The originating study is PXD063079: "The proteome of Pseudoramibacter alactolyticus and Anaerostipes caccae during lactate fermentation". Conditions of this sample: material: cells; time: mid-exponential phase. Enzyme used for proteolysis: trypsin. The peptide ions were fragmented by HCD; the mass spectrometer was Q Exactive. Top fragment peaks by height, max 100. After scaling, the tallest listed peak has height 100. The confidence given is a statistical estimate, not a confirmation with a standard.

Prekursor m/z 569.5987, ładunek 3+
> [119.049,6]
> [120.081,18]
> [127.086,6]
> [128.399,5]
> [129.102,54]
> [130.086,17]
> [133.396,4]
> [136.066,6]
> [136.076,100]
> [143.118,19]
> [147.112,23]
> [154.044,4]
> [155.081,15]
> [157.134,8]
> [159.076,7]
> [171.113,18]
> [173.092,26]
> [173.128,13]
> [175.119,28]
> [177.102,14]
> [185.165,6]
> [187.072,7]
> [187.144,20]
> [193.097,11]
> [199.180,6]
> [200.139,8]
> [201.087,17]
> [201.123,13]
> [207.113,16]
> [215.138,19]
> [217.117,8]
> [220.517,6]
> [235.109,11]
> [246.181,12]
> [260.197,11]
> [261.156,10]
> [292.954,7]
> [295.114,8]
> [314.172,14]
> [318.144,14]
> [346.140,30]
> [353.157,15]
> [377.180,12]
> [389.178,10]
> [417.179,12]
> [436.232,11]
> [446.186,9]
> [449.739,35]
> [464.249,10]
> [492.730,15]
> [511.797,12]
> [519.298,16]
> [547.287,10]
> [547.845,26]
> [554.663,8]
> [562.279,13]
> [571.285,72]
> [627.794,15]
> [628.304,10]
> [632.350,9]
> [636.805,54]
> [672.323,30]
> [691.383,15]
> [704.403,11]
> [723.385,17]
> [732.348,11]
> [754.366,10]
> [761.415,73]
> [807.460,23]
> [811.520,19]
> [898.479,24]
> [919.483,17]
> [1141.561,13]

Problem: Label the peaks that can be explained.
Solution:
175.119  y1
377.180  y3
761.415  y7
898.479  y8
449.739  y8 2+
1141.561  y11
571.285  y11 2+
636.805  y12 2+
672.323  y13 2+
201.087  b2
562.279  y11-H2O 2+
627.794  y12-H2O 2+
346.140  b3-H2O
417.179  b4-H2O
173.092  a2
159.076  int GT
173.128  int IS-CO
187.072  int AD
187.144  int TL-CO
201.123  int IS
207.113  int AY-CO
215.138  int TL
235.109  int AY
136.076  Imm-Y

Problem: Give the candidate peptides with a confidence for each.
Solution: EAYAMGADHGTLISDR - very strong, 99%

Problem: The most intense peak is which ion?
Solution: The peak at m/z 136.076 comes from Imm-Y, that is, the immonium ion of tyrosine.

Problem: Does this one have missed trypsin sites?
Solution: Missed sites: 0.

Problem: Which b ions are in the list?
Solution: b2.